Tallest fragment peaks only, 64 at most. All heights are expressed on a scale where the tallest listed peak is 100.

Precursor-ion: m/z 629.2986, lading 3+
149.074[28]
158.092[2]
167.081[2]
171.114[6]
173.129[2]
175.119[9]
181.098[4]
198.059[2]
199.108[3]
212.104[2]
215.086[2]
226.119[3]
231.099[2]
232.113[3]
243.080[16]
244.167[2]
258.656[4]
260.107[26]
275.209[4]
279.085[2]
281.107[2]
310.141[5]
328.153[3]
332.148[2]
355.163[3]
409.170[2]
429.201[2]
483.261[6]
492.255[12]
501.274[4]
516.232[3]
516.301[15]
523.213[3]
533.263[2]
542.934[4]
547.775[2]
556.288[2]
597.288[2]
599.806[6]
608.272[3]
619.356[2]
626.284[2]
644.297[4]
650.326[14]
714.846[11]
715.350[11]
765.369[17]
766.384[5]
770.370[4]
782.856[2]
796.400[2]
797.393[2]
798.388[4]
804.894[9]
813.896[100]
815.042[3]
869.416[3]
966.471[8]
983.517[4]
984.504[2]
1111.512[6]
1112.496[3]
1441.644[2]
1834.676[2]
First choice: MQPTETSQPAPSDQGRR (very high)
Modified residues: none
Elemental formula: C75H124N26O29S
Mass error: -0.5 ppm
Cleavages seen: 9 of 16
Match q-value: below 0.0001
Order taken from the database: M1-Q2, P9-D13, Q14-R16
Marked peaks:
149.074[28] = unassigned
158.092[2] = y1-NH3
167.081[2] = unassigned
171.114[6] = internal PT-CO
173.129[2] = unassigned
175.119[9] = y1
181.098[4] = internal PT-H2O
198.059[2] = unassigned
199.108[3] = internal PT
212.104[2] = unassigned
215.086[2] = unassigned
226.119[3] = internal QP
231.099[2] = internal TE
232.113[3] = a2
243.080[16] = b2-NH3
244.167[2] = unassigned
258.656[4] = y4^2+
260.107[26] = b2
275.209[4] = unassigned
279.085[2] = unassigned
281.107[2] = unassigned
310.141[5] = internal PTE-H2O
328.153[3] = internal PTE
332.148[2] = internal TET
355.163[3] = unassigned
409.170[2] = unassigned
429.201[2] = internal PTET
483.261[6] = unassigned
492.255[12] = y9^2+
501.274[4] = unassigned
516.232[3] = internal PTETS
516.301[15] = y4
523.213[3] = unassigned
533.263[2] = unassigned
542.934[4] = y15^3+
547.775[2] = y10-NH3^2+
556.288[2] = y10^2+
597.288[2] = unassigned
599.806[6] = y11^2+
608.272[3] = unassigned
619.356[2] = unassigned
626.284[2] = unassigned
644.297[4] = unassigned
650.326[14] = y12^2+
714.846[11] = y13^2+
715.350[11] = y13^2+ iso1
765.369[17] = y14^2+
766.384[5] = unassigned
770.370[4] = unassigned
782.856[2] = unassigned
796.400[2] = unassigned
797.393[2] = unassigned
798.388[4] = y7-NH3
804.894[9] = y15-H2O^2+
813.896[100] = y15^2+
815.042[3] = unassigned
869.416[3] = unassigned
966.471[8] = y9-NH3
983.517[4] = unassigned
984.504[2] = unassigned
1111.512[6] = unassigned
1112.496[3] = unassigned
1441.644[2] = unassigned
1834.676[2] = unassigned

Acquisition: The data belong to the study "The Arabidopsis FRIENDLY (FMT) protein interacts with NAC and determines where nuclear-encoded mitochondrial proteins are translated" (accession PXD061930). Organism(s): Arabidopsis thaliana. Sample details: material: seedlings; time: 8 days growth, 6 h biotin labelling; medium: liquid medium; extract: streptavidin-purified biotinylated proteins, on-bead trypsin digest. Cleavage enzyme: trypsin. MS used: Q Exactive Plus.